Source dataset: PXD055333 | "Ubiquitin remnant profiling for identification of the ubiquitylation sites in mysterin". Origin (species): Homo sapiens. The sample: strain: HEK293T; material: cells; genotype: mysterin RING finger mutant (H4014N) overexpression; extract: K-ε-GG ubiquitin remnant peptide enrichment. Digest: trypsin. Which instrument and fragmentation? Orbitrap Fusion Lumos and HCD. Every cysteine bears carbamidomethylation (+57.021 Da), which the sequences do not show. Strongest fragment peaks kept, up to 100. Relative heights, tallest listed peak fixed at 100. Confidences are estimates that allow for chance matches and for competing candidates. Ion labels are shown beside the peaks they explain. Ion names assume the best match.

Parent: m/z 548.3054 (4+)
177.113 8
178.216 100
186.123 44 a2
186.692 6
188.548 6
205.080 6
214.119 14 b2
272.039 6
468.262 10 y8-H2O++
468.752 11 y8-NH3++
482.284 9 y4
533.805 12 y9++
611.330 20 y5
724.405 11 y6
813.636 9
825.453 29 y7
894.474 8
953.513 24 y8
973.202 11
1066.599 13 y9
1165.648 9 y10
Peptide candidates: {"NVQDIK(gg)NVVLQTLEGHLR": "fairly confident, 90%"}
Chemical formula: C94H160N30O30; Theoretical neutral mass: 2189.1917 Da; Cleavages seen: 8 of 17; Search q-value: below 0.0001; Source protein: Flotillin-2 (FLOT2, Q14254); Position in protein: 95-112; Species: Homo sapiens